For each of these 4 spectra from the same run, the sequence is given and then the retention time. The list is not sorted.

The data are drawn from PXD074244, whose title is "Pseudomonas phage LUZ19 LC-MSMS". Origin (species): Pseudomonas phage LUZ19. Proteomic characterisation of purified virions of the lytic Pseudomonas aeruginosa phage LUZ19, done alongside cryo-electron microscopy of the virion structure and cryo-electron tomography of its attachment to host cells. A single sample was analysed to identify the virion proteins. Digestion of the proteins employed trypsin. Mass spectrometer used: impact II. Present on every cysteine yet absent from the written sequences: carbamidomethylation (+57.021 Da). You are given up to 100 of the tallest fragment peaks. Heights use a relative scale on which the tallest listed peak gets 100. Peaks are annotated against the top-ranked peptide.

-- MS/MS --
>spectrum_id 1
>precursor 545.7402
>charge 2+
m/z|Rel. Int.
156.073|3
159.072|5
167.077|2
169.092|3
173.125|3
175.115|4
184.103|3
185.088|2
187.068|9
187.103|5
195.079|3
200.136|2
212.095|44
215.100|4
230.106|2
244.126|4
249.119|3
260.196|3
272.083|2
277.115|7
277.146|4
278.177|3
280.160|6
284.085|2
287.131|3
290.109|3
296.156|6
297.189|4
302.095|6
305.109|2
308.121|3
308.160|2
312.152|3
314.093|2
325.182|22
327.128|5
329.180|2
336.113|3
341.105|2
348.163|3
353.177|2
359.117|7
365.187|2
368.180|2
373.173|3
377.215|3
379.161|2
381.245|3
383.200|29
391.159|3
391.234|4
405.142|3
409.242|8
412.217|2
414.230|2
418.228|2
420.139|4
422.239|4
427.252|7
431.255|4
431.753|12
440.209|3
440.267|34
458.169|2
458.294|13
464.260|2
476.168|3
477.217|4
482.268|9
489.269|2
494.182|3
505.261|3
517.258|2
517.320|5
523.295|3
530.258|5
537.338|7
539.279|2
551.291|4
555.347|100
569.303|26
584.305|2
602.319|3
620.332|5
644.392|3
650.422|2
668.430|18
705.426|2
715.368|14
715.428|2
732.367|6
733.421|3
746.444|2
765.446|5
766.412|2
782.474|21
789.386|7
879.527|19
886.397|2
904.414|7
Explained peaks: 156.073 y1, 159.072 a2, 187.068 b2, 284.085 b3-H2O, 302.095 b3, 341.105 b4-H2O, 359.117 b4, 365.187 y4-H2O, 383.200 y4, 482.268 y5, 551.291 y6-H2O, 569.303 y6, 732.367 y7, 789.386 y8, 886.397 y9-H2O, 904.414 y9
Proposed sequence: DADGYSVGLGH - 0.99
Recorded at 45.4 min

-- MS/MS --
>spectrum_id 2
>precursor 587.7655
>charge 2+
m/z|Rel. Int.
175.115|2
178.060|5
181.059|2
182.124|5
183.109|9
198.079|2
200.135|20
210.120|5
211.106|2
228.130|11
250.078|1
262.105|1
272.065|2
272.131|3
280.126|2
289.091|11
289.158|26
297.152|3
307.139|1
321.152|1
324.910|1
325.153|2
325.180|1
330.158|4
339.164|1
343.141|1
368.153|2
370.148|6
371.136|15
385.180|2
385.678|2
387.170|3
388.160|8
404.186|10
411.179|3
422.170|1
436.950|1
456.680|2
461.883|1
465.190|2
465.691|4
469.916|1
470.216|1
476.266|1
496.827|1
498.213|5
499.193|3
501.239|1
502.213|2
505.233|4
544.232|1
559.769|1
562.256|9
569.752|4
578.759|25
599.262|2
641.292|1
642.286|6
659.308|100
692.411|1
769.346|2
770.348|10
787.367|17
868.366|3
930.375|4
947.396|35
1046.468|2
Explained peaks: 210.120 b2-H2O, 211.106 b2-NH3, 228.130 b2, 272.131 y2-NH3, 289.158 y2, 321.152 y6-H2O++, 330.158 y6++, 370.148 b3-H2O, 371.136 b3-NH3, 385.180 y7-H2O++, 385.678 y7-NH3++, 388.160 b3, 404.186 y3, 465.190 y8-H2O++, 465.691 y8-NH3++, 498.213 b4-H2O, 499.193 b4-NH3, 505.233 y4, 562.256 y5, 578.759 p-H2O++, 641.292 y6-H2O, 642.286 y6-NH3, 659.308 y6, 769.346 y7-H2O, 770.348 y7-NH3, 787.367 y7, 868.366 b8-H2O, 930.375 y8-NH3, 947.396 y8, 1046.468 y9
Proposed sequence: QVCQPGTDNR - 0.99
Recorded at 23.5 min

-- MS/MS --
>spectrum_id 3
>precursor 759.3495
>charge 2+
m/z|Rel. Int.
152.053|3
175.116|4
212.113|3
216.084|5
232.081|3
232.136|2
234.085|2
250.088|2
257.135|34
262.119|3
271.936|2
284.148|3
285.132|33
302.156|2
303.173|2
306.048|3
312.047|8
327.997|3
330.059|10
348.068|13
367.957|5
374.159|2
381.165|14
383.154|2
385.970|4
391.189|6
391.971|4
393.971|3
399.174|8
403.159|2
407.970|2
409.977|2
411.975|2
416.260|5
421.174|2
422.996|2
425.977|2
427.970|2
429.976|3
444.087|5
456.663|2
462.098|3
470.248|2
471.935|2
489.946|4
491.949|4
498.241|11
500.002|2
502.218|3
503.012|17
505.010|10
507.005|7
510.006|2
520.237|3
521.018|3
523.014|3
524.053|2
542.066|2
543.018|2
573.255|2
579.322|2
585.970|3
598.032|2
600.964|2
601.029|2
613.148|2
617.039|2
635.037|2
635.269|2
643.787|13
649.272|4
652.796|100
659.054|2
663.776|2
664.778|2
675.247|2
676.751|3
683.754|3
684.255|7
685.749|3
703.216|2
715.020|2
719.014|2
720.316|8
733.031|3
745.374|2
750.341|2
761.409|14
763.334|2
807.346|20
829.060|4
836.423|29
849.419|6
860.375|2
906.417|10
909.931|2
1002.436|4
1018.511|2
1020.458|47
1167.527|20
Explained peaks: 175.116 y1, 391.189 y3, 399.174 internal HFN, 502.218 y4-H2O, 520.237 y4, 643.787 y11-H2O++, 649.272 y5, 652.796 y11++, 720.316 y6, 807.346 y7, 906.417 y8, 1002.436 y9-H2O, 1020.458 y9, 1167.527 y10
Proposed sequence: GRHFNVSAEESER - 0.99
Recorded at 31.1 min

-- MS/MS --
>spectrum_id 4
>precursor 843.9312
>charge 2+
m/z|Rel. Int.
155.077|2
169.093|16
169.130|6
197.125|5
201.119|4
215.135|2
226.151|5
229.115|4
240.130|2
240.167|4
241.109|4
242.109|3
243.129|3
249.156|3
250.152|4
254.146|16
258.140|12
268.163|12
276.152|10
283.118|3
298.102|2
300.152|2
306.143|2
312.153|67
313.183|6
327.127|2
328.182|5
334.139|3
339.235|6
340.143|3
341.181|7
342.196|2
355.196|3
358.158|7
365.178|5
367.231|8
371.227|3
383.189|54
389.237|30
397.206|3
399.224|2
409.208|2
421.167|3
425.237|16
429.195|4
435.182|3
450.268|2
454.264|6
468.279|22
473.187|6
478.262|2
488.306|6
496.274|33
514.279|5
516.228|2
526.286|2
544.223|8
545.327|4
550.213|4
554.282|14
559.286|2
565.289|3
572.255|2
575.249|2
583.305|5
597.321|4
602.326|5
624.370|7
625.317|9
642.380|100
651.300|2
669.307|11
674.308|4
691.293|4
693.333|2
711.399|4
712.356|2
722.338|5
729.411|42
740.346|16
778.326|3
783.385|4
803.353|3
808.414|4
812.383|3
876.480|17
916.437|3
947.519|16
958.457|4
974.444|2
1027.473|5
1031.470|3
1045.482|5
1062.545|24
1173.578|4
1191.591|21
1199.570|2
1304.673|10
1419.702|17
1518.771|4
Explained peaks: 240.167 a3, 250.152 b3-H2O, 258.140 y2-H2O, 268.163 b3, 276.152 y2, 306.143 internal AFS, 312.153 internal PVD, 334.139 internal DAF, 341.181 internal SPGV, 355.196 a4, 358.158 internal DLE, 365.178 b4-H2O, 367.231 internal PGVL, 371.227 y3-H2O, 383.189 b4, 389.237 y3, 399.224 internal GVLE, 425.237 internal PVDL, 429.195 internal LEDA, 468.279 a5, 473.187 internal DLED, 478.262 b5-H2O, 488.306 y4, 496.274 b5, 545.327 y5, 554.282 internal PVDLE, 597.321 a6, 624.370 y6-H2O, 625.317 b6, 642.380 y6, 669.307 internal PVDLED, 711.399 y7-H2O, 722.338 b7-H2O, 729.411 y7, 740.346 b7, 808.414 y15++, 876.480 y8, 947.519 y9, 958.457 b9, 1027.473 b10-H2O, 1045.482 b10, 1062.545 y10, 1173.578 y11-H2O, 1191.591 y11, 1199.570 b12, 1304.673 y12, 1419.702 y13, 1518.771 y14
Proposed sequence: APVDLEDAFSPGVLEK - 0.99
Recorded at 66.7 min